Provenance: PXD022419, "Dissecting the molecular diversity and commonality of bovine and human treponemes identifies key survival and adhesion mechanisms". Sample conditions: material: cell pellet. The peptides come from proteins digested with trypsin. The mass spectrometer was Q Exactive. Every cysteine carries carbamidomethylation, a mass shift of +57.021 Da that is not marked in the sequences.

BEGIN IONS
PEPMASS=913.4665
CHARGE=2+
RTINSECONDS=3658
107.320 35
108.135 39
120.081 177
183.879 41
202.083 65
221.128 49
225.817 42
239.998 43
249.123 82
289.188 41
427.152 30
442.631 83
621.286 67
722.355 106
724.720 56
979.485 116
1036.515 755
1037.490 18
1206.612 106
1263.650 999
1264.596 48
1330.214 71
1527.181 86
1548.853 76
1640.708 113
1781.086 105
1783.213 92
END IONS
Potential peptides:
1. FTSNLGGLGGSIFSGGQAR: 90%
Modifications: none; Calculated monoisotopic mass: 1824.9119 Da; Precursor error: +3.6 ppm; Cleavages seen: 6 of 18; Observed mass: 1824.918 Da; Residues the ladder does not order: F1-T2, S3-L5, G7-L8, G10-I12, F13-R19
Fragment ions: {"722.355": "y7", "979.485": "y10", "1036.515": "y11", "1206.612": "y13", "1263.650": "y14", "249.123": "b2", "221.128": "a2", "202.083": "internal-SN", "120.081": "Imm-F"}